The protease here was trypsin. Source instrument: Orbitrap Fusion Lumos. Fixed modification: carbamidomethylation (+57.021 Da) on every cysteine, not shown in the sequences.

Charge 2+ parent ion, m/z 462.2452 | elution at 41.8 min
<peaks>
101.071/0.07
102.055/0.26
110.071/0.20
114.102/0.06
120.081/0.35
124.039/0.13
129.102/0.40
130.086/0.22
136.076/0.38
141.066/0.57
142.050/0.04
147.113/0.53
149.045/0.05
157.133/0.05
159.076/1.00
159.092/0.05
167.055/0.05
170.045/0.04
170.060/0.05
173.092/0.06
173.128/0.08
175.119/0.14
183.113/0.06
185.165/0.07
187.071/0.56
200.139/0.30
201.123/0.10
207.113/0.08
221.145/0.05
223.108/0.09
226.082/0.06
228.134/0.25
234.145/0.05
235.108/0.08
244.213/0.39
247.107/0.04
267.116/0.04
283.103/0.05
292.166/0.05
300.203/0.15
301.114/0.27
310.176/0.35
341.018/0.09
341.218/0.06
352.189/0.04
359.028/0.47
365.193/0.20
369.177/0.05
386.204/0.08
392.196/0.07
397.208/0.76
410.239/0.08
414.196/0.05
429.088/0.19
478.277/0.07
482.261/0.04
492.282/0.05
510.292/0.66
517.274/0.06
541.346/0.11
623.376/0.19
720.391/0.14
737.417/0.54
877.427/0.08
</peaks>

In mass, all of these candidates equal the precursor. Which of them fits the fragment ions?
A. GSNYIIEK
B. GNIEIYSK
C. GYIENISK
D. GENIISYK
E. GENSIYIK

Answer: D
Count of matched b and y ions: 1 for A, 5 for B, 2 for C, 9 for D and 5 for E.

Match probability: 99%
Ion assignments: 102.055 E immonium | 129.102 y1-H2O | 130.086 y1-NH3 | 136.076 Y immonium | 147.113 y1 | 159.076 a2 | 173.128 int(IS-CO) | 183.113 int(IS-H2O) | 187.071 b2 | 200.139 int(NI-CO) | 201.123 int(IS) | 228.134 int(NI) | 283.103 b3-H2O | 292.166 y2-H2O | 301.114 b3 | 310.176 y2 | 341.218 int(NII) | 386.204 a4 | 397.208 y3 | 414.196 b4 | 492.282 y4-H2O | 510.292 y4 | 623.376 y5 | 720.391 y6-NH3 | 737.417 y6